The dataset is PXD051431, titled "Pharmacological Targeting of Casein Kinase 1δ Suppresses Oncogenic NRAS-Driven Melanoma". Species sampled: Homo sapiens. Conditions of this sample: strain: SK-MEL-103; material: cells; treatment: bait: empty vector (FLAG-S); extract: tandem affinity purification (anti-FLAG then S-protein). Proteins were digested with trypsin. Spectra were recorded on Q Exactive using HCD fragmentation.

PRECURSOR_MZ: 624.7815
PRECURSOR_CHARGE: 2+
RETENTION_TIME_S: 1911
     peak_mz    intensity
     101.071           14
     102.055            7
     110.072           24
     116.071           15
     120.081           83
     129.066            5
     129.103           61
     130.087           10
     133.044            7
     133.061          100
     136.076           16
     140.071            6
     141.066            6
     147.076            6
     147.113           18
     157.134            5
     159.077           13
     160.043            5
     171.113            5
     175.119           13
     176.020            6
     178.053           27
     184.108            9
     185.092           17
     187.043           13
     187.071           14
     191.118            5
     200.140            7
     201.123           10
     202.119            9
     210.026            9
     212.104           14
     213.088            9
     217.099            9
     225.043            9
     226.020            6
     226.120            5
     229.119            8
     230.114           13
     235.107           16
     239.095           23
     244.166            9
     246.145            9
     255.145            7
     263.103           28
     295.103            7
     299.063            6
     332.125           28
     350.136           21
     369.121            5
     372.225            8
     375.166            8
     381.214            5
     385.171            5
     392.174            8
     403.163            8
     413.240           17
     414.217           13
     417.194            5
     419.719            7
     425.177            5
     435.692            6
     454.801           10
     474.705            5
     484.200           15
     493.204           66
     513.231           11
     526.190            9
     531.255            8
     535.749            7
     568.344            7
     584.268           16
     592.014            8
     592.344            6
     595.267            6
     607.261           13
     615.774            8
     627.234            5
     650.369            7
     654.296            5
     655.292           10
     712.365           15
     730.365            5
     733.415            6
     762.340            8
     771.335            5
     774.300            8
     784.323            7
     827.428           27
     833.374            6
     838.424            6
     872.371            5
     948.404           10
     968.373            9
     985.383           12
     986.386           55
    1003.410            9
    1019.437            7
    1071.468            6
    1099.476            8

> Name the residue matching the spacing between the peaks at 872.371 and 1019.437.
The observed gap, 147.066, agrees with the residue mass of phenylalanine (F), 147.068.

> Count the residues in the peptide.
11 residues.

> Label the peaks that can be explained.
[(133.061, "y1 +N"), (246.145, "y2 +I"), (771.335, "y7"), (872.371, "y8 +T"), (1019.437, "y9 +F"), (230.114, "b2 +QT"), (1003.410, "b9"), (229.119, "y2-NH3"), (212.104, "b2-H2O"), (213.088, "b2-NH3"), (654.296, "b6-H2O"), (655.292, "b6-NH3"), (784.323, "b7-NH3"), (392.174, "b7-H2O^2"), (435.692, "b8-H2O^2"), (986.386, "b9-NH3"), (493.204, "b9-H2O^2"), (1099.476, "b10-NH3"), (101.071, "a1"), (202.119, "a2"), (615.774, "prec-H2O^2"), (425.177, "internal TGHE"), (102.055, "imm E"), (110.072, "imm H"), (120.081, "imm F")]

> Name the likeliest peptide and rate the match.
QTFTGHESDIN - 0.99

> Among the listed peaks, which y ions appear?
y1, y2, y7, y8 and y9.

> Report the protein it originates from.
Guanine nucleotide-binding protein G(I)/G(S)/G(T) subunit beta-3 (GNB3, P16520), residues 220 to 230 (shared; other genes: 1).

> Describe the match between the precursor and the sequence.
The theoretical value, m/z 624.7782, yields a relative error of +5.3 ppm.